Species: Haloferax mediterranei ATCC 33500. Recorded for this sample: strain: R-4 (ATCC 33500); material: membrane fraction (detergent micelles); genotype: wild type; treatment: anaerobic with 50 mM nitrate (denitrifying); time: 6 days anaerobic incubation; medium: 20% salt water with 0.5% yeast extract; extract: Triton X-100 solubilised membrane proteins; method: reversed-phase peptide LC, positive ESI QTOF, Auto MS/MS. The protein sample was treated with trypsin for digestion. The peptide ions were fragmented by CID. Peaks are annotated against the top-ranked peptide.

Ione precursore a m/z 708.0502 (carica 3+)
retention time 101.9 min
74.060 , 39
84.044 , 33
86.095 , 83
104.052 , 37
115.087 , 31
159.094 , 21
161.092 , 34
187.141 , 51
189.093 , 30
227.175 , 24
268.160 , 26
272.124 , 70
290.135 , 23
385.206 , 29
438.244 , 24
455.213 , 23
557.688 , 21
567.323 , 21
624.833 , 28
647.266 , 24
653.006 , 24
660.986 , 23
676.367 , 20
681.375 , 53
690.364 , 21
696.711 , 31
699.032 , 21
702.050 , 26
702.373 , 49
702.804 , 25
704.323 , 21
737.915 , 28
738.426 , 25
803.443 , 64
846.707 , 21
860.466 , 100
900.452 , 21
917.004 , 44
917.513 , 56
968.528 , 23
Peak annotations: 567.323 y10^2+, 624.833 y11^2+, 681.375 y12^2+, 737.915 y13^2+, 803.443 y14^2+, 860.466 y15^2+, 917.004 y16^2+, 290.135 b3, 272.124 b3-H2O, 385.206 b4-H2O, 161.092 a2, 702.050 precursor-H2O^3+, 702.373 precursor-NH3^3+, 227.175 int. LL, 74.060 immonium T, 86.095 immonium L/I, 104.052 immonium M, 917.513 y16^2+ iso1
Peptide call: STTINMLLDFVRPTSGTIR
P(correct): 90%
Formula: C92H156N26O29S
Monoisotopic mass: 2121.1252 Da
Precursor error: +1.7 ppm
Share of listed intensity explained: 59%
Backbone bonds with an ion: 7 of 18
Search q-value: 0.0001
Precursor neutral mass: 2121.129 Da
Stretches of unproven order: S1-T3, F10-R19